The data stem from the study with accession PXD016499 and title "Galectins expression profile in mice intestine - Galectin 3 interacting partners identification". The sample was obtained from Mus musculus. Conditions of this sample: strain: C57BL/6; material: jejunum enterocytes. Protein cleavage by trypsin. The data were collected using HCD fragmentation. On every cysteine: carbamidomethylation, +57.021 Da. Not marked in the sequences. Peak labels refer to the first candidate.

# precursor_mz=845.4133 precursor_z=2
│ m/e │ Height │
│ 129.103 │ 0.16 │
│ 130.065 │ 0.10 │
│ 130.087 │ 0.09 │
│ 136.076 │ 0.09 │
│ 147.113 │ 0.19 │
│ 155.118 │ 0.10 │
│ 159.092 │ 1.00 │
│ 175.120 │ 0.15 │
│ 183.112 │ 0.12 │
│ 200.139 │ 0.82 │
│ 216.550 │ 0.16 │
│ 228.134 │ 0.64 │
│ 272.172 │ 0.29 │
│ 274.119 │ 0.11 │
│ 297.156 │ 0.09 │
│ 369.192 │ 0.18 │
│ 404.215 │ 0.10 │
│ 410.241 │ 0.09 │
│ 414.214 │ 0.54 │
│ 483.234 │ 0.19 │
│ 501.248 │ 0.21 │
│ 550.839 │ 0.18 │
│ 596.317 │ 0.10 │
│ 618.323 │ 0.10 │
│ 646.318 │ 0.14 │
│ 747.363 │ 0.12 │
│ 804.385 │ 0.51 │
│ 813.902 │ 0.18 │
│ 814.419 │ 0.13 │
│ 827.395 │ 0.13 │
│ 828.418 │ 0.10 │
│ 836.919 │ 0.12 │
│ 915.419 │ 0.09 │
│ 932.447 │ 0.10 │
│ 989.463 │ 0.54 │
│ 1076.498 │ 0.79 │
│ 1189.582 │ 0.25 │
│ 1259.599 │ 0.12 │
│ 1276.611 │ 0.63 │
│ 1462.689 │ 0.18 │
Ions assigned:
ion	m/z
y1 +K	147.113
y3 +QE	404.215
y5 +NQ	646.318
y6 +T	747.363
y7 +G	804.385
y8 +Q	932.447
y9 +G	989.463
y10 +S	1076.498
y11 +L	1189.582
y12 +S	1276.611
y13 +W	1462.689
b2 +NL	228.134
b3 +W	414.214
b4 +S	501.248
y1-H2O	129.103
y1-NH3	130.087
y8-NH3	915.419
y12-NH3	1259.599
b4-H2O	483.234
b5-H2O	596.317
a2	200.139
internal WS	274.119
imm(W)	159.092
Best hit: NLWSLSGQGTNQQEK
Posterior probability: 99%
Mods: none
Explained intensity: 77%
Bonds covered: 11 of 14
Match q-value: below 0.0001
Source protein: Protein mono-ADP-ribosyltransferase PARP9 (Parp9, Q8CAS9)
Order taken from the database: N1-L2, N11-Q12, Q13-E14